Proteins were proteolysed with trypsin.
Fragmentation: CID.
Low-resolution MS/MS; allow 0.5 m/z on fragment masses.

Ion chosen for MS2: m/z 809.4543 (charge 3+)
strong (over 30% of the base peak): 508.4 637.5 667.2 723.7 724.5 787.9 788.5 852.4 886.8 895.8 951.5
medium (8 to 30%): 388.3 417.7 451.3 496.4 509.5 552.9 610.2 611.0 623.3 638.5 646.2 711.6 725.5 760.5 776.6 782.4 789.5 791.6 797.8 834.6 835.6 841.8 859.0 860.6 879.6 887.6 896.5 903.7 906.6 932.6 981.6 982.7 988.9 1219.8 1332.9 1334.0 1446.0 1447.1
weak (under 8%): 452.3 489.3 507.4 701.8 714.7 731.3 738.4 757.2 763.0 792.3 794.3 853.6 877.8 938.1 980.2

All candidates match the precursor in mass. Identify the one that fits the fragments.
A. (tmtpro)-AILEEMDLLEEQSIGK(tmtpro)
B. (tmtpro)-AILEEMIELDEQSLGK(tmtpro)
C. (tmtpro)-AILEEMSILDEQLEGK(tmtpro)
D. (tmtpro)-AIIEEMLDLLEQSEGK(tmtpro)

It is D, (tmtpro)-AIIEEMLDLLEQSEGK(tmtpro). Matching the b and y ions to the spectrum gives 7 for A, 5 for B, 6 for C and 12 for D.

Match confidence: firm, 99%
Peak assignments: y1 (451.3), y1 M+1 (452.3), b2 (489.3), y2 (508.4), y2 M+1 (509.5), y3 (637.5), y3 M+1 (638.5), b9²⁺ (667.2), b10-H2O²⁺ (714.7), b10²⁺ (723.7), b11²⁺ (787.9), y5-H2O (834.6), b12²⁺ or y5 (852.4), b5 (860.6), b13-H2O²⁺ (886.8), b13²⁺ (895.8), y6 (981.6), y6 M+1 (982.7), b15²⁺ (988.9), b8 (1219.8), b9 (1332.9), b9 M+1 (1334.0), b10 (1446.0), b10 M+1 (1447.1)